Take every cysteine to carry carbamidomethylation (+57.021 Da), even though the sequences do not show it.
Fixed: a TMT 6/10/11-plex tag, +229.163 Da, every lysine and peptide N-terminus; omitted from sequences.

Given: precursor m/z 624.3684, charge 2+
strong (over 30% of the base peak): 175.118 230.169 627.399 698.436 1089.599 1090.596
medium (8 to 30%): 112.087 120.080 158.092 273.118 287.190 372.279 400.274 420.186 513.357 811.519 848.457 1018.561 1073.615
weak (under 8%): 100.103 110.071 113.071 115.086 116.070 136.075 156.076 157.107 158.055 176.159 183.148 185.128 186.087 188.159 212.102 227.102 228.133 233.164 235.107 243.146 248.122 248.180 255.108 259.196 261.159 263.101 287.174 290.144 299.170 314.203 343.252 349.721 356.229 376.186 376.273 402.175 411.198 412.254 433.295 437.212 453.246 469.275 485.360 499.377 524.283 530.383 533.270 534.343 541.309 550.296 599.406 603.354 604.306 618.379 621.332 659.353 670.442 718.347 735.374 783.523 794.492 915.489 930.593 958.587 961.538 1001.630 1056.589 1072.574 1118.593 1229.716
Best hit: GIINALFDR (99%)
PTMs: only the fixed ones; Elemental formula: C54[13C]4H95N14[15N]O15; Explained intensity: 67%; Cleavages seen: 8 of 8
Ion assignments: imm R-NH3 at 112.087, imm F at 120.080, y(1)-H2O at 157.107, y(1)-NH3 at 158.092, y(1) at 175.118, int(AL) at 185.128, int(NA) at 186.087, int(IN) at 228.133, whole tag at 230.169, int(LF-CO) at 233.164, int(FD-CO) at 235.107, a(1) at 259.196, int(LF) at 261.159, int(FD) at 263.101, y(2)-NH3 at 273.118, b(1) at 287.190, y(2) at 290.144, int(INA) at 299.170, a(2) at 372.279, int(LFD) at 376.186, b(2) at 400.274, int(IINA) at 412.254, y(3)-NH3 at 420.186, y(3) at 437.212, a(3) at 485.360, b(3) at 513.357, y(4)-NH3 at 533.270, y(4) at 550.296, a(4) at 599.406, y(5)-NH3 at 604.306, y(5) at 621.332, b(4) at 627.399, a(5) at 670.442, b(5) at 698.436, y(6)-NH3 at 718.347, y(6) at 735.374, a(6) at 783.523, b(6)-NH3 at 794.492, b(6) at 811.519, y(7) at 848.457, a(7) at 930.593, b(7) at 958.587, y(8) at 961.538, b(8)-NH3 at 1056.589, b(8) at 1073.615

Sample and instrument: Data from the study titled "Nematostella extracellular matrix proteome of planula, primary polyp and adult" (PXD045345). Source organism: Nematostella vectensis. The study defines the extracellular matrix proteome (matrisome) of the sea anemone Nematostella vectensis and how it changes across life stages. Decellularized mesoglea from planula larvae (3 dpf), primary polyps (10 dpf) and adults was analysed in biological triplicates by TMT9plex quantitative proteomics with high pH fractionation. Proteins were proteolysed with trypsin. The data come from Q Exactive.